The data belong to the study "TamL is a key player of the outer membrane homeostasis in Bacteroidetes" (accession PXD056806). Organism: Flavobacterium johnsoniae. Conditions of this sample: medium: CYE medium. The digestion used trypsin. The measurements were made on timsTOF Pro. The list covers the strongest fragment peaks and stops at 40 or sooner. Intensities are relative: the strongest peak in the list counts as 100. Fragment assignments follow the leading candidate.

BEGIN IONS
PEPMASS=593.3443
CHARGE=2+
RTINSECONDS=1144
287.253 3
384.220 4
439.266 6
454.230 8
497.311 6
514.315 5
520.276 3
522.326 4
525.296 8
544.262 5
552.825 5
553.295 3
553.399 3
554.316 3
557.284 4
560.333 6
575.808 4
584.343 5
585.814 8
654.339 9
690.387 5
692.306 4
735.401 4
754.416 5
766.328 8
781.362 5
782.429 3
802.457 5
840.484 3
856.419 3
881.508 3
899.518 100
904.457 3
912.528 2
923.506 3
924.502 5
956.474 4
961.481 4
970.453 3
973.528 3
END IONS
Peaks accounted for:
mz,ion
560.333,y5
802.457,y7 +LE
899.518,y8 +P
514.315,y9++ +K
384.220,b4
497.311,b5 +L
881.508,y8-H2O
584.343,precursor-H2O++
454.230,internal PLEN
553.295,internal PLENV
654.339,internal PLENVT
Proposed peptide: TGKPLENVTVK
Probability: 0.99
Precursor mass error: -2.1 ppm | Share of listed intensity explained: 56% | Bond coverage: 5 of 10 | Species: Flavobacterium johnsoniae | Order not shown by the fragments: T1-G2, N7-K11